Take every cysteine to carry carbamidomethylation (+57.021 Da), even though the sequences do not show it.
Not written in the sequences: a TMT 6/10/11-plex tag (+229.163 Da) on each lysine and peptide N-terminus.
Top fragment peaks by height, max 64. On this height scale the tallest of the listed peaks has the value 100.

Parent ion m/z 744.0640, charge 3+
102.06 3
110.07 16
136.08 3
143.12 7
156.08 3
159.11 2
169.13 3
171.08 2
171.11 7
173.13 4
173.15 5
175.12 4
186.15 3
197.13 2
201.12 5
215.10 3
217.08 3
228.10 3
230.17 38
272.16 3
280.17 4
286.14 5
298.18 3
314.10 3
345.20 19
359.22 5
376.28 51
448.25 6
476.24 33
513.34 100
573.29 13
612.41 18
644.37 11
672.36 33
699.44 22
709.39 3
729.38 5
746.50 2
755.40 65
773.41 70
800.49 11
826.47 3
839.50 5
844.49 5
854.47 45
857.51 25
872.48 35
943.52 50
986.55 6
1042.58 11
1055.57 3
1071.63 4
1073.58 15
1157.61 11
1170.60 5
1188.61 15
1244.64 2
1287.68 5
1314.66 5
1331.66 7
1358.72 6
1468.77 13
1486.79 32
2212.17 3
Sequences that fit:
1. DMPVTVAVDSEGTSVHK, probability 99%
Modified residues: only the fixed ones
Theoretical neutral mass: 2229.1717 Da
Share of listed intensity explained: 88%
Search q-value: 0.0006
Source protein: Fumarate hydratase class I (fumA, Q0K8Q6)
Precursor neutral mass: 2229.170 Da
Order not shown by the fragments: none
Assignments: 102.06: E immonium; 110.07: H immonium; 143.12: int VA-CO; 169.13: int PV-CO; 171.11: int VA; 173.13: int VT-CO; 197.13: int PV; 201.12: int VT; 215.10: int VD; 217.08: int SE; 230.17: whole tag; 272.16: int TVA; 280.17: int PVT-H2O; 286.14: int AVD; 298.18: int PVT; 345.20: b1; 376.28: y1; 448.25: a2; 476.24: b2; 513.34: y2; 573.29: b3; 612.41: y3; 644.37: a4; 672.36: b4; 699.44: y4; 755.40: b5-H2O; 773.41: b5; 800.49: y5; 839.50: y6-H2O; 844.49: a6; 854.47: b6-H2O; 857.51: y6; 872.48: b6; 943.52: b7; 986.55: y7; 1042.58: b8; 1055.57: y8-H2O; 1073.58: y8; 1157.61: b9; 1170.60: y9-H2O; 1188.61: y9; 1244.64: b10; 1287.68: y10; 1358.72: y11

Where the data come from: This sample is of Cupriavidus necator H16 origin. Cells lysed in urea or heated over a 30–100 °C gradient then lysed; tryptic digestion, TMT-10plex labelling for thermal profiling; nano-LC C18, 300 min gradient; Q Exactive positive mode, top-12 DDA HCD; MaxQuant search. Sample details: strain: H16; material: cells. Digested with trypsin. The instrument in this experiment was Q Exactive. The software merged each recognised isotope cluster into one peak at charge 1.